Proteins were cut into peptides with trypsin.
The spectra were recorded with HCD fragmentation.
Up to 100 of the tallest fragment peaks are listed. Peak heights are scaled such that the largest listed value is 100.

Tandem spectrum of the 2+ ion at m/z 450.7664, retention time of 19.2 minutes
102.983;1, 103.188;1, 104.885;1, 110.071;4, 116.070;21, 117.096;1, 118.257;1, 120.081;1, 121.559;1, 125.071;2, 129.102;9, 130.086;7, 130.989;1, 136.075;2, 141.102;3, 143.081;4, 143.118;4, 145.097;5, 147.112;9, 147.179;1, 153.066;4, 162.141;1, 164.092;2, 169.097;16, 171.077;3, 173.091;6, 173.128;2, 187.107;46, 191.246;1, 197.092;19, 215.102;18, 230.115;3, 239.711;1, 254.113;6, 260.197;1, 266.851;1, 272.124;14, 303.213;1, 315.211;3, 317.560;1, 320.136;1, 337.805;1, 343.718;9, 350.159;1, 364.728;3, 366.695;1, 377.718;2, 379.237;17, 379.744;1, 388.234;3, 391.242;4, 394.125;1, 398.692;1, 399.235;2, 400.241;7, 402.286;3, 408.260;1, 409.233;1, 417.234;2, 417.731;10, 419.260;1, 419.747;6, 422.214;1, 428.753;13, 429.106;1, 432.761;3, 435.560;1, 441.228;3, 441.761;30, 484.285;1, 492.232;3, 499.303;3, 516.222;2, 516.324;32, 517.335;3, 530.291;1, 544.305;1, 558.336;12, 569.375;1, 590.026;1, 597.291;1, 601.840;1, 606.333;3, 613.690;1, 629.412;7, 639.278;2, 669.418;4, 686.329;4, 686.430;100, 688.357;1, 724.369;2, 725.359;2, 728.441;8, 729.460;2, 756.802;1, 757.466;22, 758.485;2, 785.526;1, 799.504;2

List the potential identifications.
{"(ac)-TAGINVRK": "very strong, 99%"}

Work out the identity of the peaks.
a1+ 116.07
y1-H2O+ 129.10
y1-NH3+ 130.09
y1+ 147.11
a2+ 187.11
b2-H2O+ 197.09
b2+ 215.10
b3-H2O+ 254.11
b3+ 272.12
y2+ 303.21
y5++ 315.21
y6++ 343.72
b7++ 377.72
y7++ 379.24
y3+ 402.29
parent-H2O++ 441.76
y4-NH3+ 499.30
y4+ 516.32
y5+ 629.41
y6+ 686.43
y7+ 757.47